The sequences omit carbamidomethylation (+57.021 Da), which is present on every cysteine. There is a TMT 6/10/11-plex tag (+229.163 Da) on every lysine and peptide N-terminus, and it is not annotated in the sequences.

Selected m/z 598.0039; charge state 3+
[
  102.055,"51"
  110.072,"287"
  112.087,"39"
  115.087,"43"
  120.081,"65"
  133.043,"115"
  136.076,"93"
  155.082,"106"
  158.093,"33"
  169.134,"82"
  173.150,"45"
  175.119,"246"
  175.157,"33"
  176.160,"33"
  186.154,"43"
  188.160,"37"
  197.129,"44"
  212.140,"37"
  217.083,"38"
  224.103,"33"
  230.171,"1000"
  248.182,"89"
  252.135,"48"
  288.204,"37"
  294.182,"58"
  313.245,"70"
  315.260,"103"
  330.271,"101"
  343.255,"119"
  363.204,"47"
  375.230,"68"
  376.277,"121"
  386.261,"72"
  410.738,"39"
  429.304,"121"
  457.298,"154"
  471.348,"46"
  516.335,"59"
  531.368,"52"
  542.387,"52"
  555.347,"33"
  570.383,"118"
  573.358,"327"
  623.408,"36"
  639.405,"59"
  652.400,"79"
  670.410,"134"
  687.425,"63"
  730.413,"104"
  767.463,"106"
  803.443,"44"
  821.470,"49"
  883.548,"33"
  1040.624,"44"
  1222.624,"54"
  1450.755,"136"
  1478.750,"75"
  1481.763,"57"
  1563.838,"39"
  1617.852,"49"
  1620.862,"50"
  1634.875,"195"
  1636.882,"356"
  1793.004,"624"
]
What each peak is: y1+ = 175.12, y4++ = 410.74, y7+ = 1222.62, b1+ = 343.26, b2+ = 457.30, b3+ = 570.38, b4+ = 730.41, y1-NH3+ = 158.09, y4-NH3+ = 803.44, a1+ = 315.26, a2+ = 429.30, a3+ = 542.39, immonium E = 102.06, immonium R-NH3 = 112.09, immonium C(cam) = 133.04, tag ion = 230.17
Candidates:
  INLCLECQKR | 0.99
Modifications: only the fixed ones
Intensity explained: 35%
Bonds covered: 6 of 9
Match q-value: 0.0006
Protein match: Zinc finger FYVE domain-containing protein 1 (ZFYVE1, Q9HBF4)
Protein positions: 97-106
Precursor neutral mass: 1790.990 Da
Residues the ladder does not order: L5-E6, C7-K9

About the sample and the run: The sample comes from Homo sapiens. Sample conditions: strain: iPSC line with NKX2-1 GFP and SFTPC tdTomato reporters; material: iPSC-derived alveolar epithelial type 2 cells; genotype: doxycycline-inducible KRAS G12D in AAVS1; extract: whole proteome; tmt mix: doxycycline vs vehicle. The protein sample was treated with trypsin for digestion. The peptides were measured on Q Exactive HF-X. Multiply charged fragments may be listed at their singly charged m/z, since the data were charge-deconvoluted.